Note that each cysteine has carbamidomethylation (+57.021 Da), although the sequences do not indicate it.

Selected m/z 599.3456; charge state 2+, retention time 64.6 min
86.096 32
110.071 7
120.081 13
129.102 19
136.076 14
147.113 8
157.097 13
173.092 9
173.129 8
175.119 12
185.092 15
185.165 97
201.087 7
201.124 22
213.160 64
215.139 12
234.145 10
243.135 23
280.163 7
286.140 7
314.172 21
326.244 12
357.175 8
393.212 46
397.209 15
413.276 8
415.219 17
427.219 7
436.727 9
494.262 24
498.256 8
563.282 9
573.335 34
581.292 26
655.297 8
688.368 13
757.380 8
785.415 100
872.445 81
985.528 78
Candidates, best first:
* VLLSPDGEVLR	0.50
* VLLSPDGEVIR	0.50
These differ only by I and L, which have the same mass.
Labelled peaks (first sequence): 175.12 = y1, 573.34 = y5, 688.37 = y6, 785.42 = y7, 393.21 = y7++, 872.45 = y8, 436.73 = y8++, 985.53 = y9, 213.16 = b2, 326.24 = b3, 413.28 = b4, 185.17 = a2, 157.10 = SP-CO internal, 173.13 = LS-CO internal, 185.09 = SP internal, 201.12 = LS internal, 286.14 = GEV internal, 86.10 = Imm-L/I

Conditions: Sample species: Lathyrus oleraceus. The protease used was trypsin. Instrument: Orbitrap Eclipse.